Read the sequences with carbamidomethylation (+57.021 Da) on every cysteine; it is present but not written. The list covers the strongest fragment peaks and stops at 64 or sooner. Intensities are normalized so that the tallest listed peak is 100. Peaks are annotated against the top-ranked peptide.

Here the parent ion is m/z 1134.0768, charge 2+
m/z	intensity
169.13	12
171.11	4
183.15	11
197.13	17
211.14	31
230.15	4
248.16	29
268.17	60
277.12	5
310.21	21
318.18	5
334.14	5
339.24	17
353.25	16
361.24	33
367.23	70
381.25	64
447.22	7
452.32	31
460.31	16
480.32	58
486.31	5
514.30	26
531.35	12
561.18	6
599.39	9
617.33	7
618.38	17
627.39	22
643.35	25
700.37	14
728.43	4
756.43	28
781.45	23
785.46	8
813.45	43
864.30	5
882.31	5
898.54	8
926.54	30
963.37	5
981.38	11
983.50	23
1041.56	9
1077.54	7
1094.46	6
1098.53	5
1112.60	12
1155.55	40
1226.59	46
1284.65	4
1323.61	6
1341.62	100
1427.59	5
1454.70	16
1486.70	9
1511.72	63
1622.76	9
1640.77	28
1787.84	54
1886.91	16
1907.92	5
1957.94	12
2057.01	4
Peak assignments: y2 248.16, y3 361.24, y4 460.31, y5 531.35, y6 618.38, y7 781.45, y9 983.50, y10 1098.53, y11 1155.55, y12 1226.59, y13 1341.62, y14 1454.70, y15 1511.72, y16 1640.77, y17 1787.84, y18 1886.91, y19 1957.94, y20 2057.01, y21(2+) 1077.54, b2 211.14, b3 310.21, b4 381.25, b5 480.32, b6 627.39, b7 756.43, b8 813.45, b9 926.54, b10 1041.56, b11 1112.60, b13 1284.65, b15 1486.70, y2-H2O 230.15, y13-H2O 1323.61, y16-H2O 1622.76, a2 183.15, a4 353.25, a5 452.32, a6 599.39, a7 728.43, a8 785.46, a9 898.54, int(PV-CO) 169.13, int(VA) 171.11, int(PV) 197.13, int(PVA) 268.17, int(FE) 277.12, int(AVF) 318.18, int(FEG) 334.14, int(PVAV) 367.23, int(AVFE) 447.22, int(PVAVF) 514.30, int(PVAVFE) 643.35
Interpretation: IPVAVFEGIN(deam)AGDSDYSAVITK
Confidence: 0.99
PTMs: deamidation on N10
Calculated mass: 2266.1369 Da
Error: +0.9 ppm
Bond coverage: 19 of 21
Taxon: Cupriavidus necator
Neutral mass: 2266.139 Da

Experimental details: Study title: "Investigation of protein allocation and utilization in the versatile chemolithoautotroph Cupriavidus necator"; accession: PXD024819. The biological material was derived from Cupriavidus necator H16. Sample conditions: strain: H16 (DSM 428); genome: GCA_000009285.2; material: whole cells; setting: chemostat steady state; medium: minimal medium, ammonium limitation (fructose carbon source); dilution rate: 0.25 per hour. Proteolytic enzyme: trypsin. The measurements used Q Exactive HF as the mass spectrometer and HCD for fragmentation.